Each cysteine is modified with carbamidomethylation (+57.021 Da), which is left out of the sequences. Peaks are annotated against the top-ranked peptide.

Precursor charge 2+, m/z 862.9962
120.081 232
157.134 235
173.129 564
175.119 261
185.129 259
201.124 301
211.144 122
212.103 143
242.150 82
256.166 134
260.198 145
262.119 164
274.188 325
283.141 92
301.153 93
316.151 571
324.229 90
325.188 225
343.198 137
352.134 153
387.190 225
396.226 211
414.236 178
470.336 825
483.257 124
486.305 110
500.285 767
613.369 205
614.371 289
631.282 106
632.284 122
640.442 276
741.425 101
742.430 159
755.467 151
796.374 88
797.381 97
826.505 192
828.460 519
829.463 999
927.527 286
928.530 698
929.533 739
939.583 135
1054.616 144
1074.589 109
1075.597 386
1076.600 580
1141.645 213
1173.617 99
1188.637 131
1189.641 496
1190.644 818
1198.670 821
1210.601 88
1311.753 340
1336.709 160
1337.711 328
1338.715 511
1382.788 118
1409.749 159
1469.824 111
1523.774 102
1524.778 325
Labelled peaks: y2 +LK at 260.20 | y4 +PI at 470.34 | y6 +GL at 640.44 | y7 +D at 755.47 | y8 +A at 826.51 | y9 +L at 939.58 | y10 +D at 1054.62 | y11 +S at 1141.65 | y12 +G at 1198.67 | y13 +L at 1311.75 | y14 +A at 1382.79 | y15 +S at 1469.82 | b2 +AI at 185.13 | b3 +A at 256.17 | b4 +S at 343.20 | b5 +A at 414.24 | b4-H2O at 325.19 | b5-H2O at 396.23 | a2 at 157.13 | internal ALG at 242.15 | internal LPI at 324.23
ID: AIASALGSDLADGLPILK
Confidence in the match: 99%
Other candidates: none
Formula: C77H133N19O25; Theoretical neutral mass: 1723.9720 Da; Share of listed intensity explained: 28%; Protein's organism: Toxoplasma gondii; Observed mass: 1723.978 Da; Residues whose order the peaks leave open: A1-I2, G13-L14, P15-I16, L17-K18
Probable co-eluting peptide: SIDAFNFVSQLPEVR, charge 2, m/z 861.45; its peaks: y1 at 175.12 | b2 at 201.12 | y2 at 274.19 | b3 at 316.15 | b4 at 387.19 | y4 at 500.29 | y5 at 613.37 | y6 at 741.43 | y7 at 828.46 | y8 at 927.53 | y9 at 1074.59 | y10 at 1188.64

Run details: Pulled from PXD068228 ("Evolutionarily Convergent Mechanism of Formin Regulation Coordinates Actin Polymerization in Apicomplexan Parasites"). Species of origin: Toxoplasma gondii ME49. Sample details: strain: ME49; extract: in-gel tryptic digest. Digestion was done with trypsin. Measured on Orbitrap Eclipse.